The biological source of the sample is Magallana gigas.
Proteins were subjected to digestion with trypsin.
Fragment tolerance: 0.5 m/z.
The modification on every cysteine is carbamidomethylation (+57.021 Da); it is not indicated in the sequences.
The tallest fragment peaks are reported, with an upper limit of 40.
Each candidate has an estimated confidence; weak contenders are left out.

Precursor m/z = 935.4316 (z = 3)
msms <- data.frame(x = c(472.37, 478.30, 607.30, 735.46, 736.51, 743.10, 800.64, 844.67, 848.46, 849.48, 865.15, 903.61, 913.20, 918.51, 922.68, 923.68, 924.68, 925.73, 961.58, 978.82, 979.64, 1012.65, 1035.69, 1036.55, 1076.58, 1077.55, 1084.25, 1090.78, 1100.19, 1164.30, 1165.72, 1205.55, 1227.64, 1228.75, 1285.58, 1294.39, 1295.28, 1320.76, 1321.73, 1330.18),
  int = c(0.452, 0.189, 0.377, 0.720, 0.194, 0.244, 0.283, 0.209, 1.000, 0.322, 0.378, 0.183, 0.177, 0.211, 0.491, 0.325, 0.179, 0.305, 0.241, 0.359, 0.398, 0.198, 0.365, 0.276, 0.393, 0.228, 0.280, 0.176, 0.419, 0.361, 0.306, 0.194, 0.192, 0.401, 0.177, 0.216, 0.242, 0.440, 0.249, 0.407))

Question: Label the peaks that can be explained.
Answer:
| m/z | ion |
|---|---|
| 478.30 | y4 |
| 607.30 | y5 |
| 735.46 | y6 |
| 736.51 | y6 M+1 |
| 743.10 | b13^2 |
| 800.64 | b14^2 |
| 844.67 | y14-18^2 |
| 848.46 | y7 |
| 849.48 | y7 M+1 |
| 865.15 | b15^2 |
| 922.68 | b16^2 |
| 925.73 | b8 |
| 961.58 | y8 |
| 978.82 | b17^2 |
| 1012.65 | b9 |
| 1035.69 | b18^2 |
| 1076.58 | y9 |
| 1077.55 | y9 M+1 |
| 1090.78 | b19-18^2 |
| 1164.30 | b20^2 |
| 1205.55 | y10 |
| 1227.64 | b11 |
| 1228.75 | b21^2 |
| 1294.39 | b22^2 |
| 1320.76 | y11 |
| 1321.73 | y11 M+1 |

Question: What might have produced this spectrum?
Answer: VPTHIVDYSSQEQDEDILQEEMAK (prob. 0.99)